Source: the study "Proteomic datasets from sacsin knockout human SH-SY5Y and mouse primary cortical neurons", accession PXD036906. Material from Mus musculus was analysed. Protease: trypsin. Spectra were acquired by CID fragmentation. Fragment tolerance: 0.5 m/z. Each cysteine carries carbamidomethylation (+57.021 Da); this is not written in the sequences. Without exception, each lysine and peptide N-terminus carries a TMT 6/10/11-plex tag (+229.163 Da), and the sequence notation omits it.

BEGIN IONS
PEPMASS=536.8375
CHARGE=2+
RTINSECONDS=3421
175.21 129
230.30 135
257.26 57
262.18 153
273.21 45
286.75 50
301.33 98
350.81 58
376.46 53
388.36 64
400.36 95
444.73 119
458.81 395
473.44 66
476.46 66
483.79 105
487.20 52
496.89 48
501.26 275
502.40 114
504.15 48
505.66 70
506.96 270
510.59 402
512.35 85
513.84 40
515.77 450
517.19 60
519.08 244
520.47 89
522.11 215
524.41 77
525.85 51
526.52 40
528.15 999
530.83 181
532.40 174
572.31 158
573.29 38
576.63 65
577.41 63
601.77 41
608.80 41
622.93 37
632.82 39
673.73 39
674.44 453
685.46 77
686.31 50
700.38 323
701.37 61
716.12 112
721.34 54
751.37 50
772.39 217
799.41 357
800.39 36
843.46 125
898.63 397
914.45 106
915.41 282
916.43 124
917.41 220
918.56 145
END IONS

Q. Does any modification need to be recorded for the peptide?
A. Negative.

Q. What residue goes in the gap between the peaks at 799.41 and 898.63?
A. The match is valine (V): gap 99.22, residue mass 99.07.

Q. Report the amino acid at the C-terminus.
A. Arginine (R).

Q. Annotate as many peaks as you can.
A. y_1 = 175.21 | a_1 = 273.21 | b_3 or y_4 = 501.26 | prec-H2O^2 = 528.15 | y_5 or b_4 = 572.31 | y_6 = 685.46 | b_5 = 700.38 | b_5 isotope = 701.37 | y_7 = 772.39 | b_6 = 799.41 | b_6 isotope = 800.39 | b_7 = 898.63

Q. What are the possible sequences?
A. ASLAQVVR (0.99)

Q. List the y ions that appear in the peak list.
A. y1, y6 and y7.

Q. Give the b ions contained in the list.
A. b5, b6 and b7.

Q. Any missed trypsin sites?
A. No missed sites.